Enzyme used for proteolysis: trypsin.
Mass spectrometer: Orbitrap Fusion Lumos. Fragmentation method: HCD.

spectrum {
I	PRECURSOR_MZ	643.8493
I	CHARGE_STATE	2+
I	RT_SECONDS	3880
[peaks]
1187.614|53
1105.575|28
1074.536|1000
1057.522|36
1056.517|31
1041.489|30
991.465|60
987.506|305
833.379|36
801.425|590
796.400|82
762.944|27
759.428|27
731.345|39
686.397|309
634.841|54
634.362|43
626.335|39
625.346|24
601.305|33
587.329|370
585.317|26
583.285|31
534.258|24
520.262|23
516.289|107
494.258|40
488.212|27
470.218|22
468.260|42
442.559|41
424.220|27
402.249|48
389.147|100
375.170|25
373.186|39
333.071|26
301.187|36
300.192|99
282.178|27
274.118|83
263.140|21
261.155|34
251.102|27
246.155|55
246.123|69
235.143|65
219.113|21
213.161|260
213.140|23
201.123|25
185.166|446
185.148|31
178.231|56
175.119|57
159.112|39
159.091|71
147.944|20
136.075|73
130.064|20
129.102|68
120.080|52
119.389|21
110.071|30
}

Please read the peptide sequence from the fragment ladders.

The neutral mass is 1285.684 Da for the 2+ precursor at m/z 643.8493.

y series | from C-terminus | start H2O + H+ (19.018):
y1 175.119: +156.101 = R
y2 246.155: +71.036 = A
y? 402.249: +156.094 = tentatively R, or G + V, order unknown
y? 516.289: +114.040 = N
y? 587.329: +71.040 = A
y? 686.397: +99.068 = V
y? 801.425: +115.028 = D
y? 987.506: +186.081 = W
y? 1074.536: +87.030 = S
y? 1187.614: +113.078 = L/I
Last y -> MH+ (whole peptide): 99.08 = V

b series read N-terminus first; origin at a proton (1.007):
b2 213.161: +212.154 = tentatively L/I + V, order unknown
b3 300.192: +87.031 = S
b5 601.305: +301.113 = tentatively D + W, order unknown

Together the steps give VLSWDVAN<gap 156.094>AR, with each open stretch written as its mass. L is written for L/I.

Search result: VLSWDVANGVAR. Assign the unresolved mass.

GV accounts for the 156.094 gap (calc. 156.090).
The peptide's calculated mass is 1285.678 Da.

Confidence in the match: 99%
Interpreted peaks:
1074.536 → y10
801.425 → y8
185.166 → a2
587.329 → y6
686.397 → y7
987.506 → y9
213.161 → b2
516.289 → y5
389.147 → int SWD
300.192 → b3
274.118 → int SW
159.091 → imm(W)
246.123 → int SW-CO
175.119 → y1
246.155 → y2
634.841 → precursor-H2O++
1187.614 → y11
402.249 → y4
468.260 → b4-H2O
494.258 → y9++
1057.522 → y10-NH3
601.305 → b5
583.285 → b5-H2O
1056.517 → y10-H2O
488.212 → int SWDV
282.178 → b3-H2O
585.317 → y11-H2O++
201.123 → int LS